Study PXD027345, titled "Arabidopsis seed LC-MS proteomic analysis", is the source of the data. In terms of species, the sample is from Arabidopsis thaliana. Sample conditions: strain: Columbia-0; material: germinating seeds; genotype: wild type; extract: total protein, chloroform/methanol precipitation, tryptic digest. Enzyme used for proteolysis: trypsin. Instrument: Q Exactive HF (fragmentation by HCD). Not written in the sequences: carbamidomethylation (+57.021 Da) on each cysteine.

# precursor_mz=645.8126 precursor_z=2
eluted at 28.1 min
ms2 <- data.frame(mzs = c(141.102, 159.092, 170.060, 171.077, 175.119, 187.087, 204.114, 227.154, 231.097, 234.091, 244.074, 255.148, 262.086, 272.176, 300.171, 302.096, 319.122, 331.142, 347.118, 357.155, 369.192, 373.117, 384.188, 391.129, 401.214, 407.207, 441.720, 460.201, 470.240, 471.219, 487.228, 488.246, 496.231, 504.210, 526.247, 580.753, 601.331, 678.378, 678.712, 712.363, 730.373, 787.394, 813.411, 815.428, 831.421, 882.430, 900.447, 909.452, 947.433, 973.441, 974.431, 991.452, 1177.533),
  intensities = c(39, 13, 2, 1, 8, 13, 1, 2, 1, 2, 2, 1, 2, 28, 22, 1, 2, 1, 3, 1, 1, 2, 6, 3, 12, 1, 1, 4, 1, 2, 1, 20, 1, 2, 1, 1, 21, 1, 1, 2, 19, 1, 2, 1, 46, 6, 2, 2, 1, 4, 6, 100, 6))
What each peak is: 175.119: y1 | 401.214: y3 | 488.246: y4 | 601.331: y5 | 730.373: y6 | 831.421: y7 | 991.452: y8 | 496.231: y8^2 | 1177.533: y9 | 300.171: b2 | 460.201: b3 | 384.188: y3-NH3 | 470.240: y4-H2O | 471.219: y4-NH3 | 712.363: y6-H2O | 813.411: y7-H2O | 407.207: y7-H2O^2 | 973.441: y8-H2O | 974.431: y8-NH3 | 487.228: y8-H2O^2 | 580.753: y9-NH3^2 | 272.176: a2 | 231.097: TE internal | 234.091: CT-CO internal | 244.074: CT-H2O internal | 262.086: CT internal | 319.122: WC-CO internal | 347.118: WC internal | 373.117: CTE-H2O internal | 391.129: CTE internal | 504.210: CTEL internal | 159.092: imm W
Match: LWCTELSPER - 99%
Elemental formula: C56H87N15O18S; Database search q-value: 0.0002